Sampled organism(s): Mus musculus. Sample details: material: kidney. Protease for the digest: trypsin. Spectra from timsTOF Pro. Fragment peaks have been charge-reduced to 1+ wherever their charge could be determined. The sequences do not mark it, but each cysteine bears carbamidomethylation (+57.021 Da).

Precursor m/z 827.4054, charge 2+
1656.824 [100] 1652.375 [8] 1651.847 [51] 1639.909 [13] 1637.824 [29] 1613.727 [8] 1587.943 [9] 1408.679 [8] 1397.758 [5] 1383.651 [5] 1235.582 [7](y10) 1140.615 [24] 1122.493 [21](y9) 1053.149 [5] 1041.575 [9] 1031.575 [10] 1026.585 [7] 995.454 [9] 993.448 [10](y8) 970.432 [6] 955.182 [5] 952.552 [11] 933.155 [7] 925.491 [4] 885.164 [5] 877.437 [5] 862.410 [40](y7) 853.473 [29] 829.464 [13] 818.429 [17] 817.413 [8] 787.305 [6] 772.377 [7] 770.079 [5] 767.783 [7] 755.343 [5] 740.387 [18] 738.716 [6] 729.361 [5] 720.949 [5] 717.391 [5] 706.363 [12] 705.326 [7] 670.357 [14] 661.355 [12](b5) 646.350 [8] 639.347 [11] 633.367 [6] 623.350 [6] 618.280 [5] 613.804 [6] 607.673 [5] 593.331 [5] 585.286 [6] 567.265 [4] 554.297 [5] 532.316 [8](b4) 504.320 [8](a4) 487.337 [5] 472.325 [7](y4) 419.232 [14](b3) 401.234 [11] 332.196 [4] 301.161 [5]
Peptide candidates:
1) GK[hydroxyisobutyryl]FLEMCDDLLAR: 0.40